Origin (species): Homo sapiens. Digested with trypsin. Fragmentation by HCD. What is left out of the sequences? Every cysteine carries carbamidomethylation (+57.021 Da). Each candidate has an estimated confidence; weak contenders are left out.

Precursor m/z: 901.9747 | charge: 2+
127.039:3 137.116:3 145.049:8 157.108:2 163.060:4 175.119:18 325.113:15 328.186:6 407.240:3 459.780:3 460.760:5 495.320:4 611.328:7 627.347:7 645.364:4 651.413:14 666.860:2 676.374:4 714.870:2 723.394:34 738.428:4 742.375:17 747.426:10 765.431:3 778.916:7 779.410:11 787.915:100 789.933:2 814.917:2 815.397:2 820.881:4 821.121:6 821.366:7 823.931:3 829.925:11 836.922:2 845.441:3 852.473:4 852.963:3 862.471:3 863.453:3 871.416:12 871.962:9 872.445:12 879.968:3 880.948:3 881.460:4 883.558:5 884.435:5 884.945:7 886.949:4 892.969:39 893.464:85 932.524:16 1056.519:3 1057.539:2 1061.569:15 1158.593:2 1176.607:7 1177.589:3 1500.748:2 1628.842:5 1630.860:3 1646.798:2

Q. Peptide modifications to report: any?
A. Nope.

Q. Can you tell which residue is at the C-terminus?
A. That is arginine (R).

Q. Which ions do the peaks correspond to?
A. 175.119 [y1], 676.374 [y6], 932.524 [y9], 1061.569 [y10], 1176.607 [y11], 666.860 [y12++], 723.394 [y13++], 787.915 [y14++], 845.441 [y15++], 627.347 [b5], 742.375 [b6], 871.416 [b7], 1056.519 [b9], 1500.748 [b14], 1628.842 [b15], 814.917 [b15++], 157.108 [y1-H2O], 1158.593 [y11-H2O], 714.870 [y13-NH3++], 778.916 [y14-H2O++], 779.410 [y14-NH3++], 836.922 [y15-NH3++], 892.969 [p-H2O++], 893.464 [p-NH3++]

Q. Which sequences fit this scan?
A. LDELRDEGKASSAKQR (near certain, 99%)